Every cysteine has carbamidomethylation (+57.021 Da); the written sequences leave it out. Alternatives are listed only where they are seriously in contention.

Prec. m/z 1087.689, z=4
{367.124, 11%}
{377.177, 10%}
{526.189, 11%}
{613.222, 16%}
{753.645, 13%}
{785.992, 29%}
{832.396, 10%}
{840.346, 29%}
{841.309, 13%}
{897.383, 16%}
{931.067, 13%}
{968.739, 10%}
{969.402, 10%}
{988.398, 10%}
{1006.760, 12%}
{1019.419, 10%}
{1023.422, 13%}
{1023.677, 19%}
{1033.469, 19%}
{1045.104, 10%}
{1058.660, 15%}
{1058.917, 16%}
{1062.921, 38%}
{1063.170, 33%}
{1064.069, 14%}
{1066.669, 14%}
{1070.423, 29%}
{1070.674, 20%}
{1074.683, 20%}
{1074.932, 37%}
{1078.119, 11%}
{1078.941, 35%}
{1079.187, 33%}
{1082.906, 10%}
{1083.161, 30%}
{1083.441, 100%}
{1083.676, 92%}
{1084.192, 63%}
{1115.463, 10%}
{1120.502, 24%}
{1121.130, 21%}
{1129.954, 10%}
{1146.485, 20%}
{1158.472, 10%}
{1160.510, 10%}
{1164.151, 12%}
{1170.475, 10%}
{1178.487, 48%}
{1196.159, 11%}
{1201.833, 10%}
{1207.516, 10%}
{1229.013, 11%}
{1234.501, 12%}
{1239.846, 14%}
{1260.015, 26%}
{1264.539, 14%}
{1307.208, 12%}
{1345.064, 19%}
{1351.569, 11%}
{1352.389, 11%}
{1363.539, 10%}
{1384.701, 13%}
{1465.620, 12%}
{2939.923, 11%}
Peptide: EEGNNSNNQNNDNNTGIYPHM(+15.99)NEEHNSGSSGGSNNNLDSR (0.90)
Modifications: oxidation on M21; Chemical formula: C166H251N61O76S; Share of listed intensity explained: 41%; Bonds covered: 18 of 39
What each peak is:
377.177 y3+
832.396 y7+
1033.469 y10+
1120.502 y11+
1207.516 y12+
1264.539 y13+
1351.569 y14+
1465.620 y15+
1129.954 y21++
753.645 y21+++
1178.487 y22++
785.992 y22+++
1260.015 y23++
840.346 y23+++
1345.064 y25++
968.739 y27+++
1006.760 y28+++
1045.104 y29+++
1121.130 y31+++
1201.833 y33+++
1239.846 y34+++
1146.485 y22-CH4SO++
526.189 b5-H2O+
613.222 b6-H2O+
841.309 b8-H2O+
1083.441 precursor-NH3++++

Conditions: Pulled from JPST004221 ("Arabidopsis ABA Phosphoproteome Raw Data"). Species sampled: Arabidopsis thaliana. The sample: strain: Col-0; genotype: wild type; material: shoot; treatment: abscisic acid (ABA); dose: 50 µM; time: 90 min; extract: phosphopeptide enrichment (HAMMOC). Protein digestion was performed with trypsin. Precursors were fragmented using HCD; instrument: Q Exactive.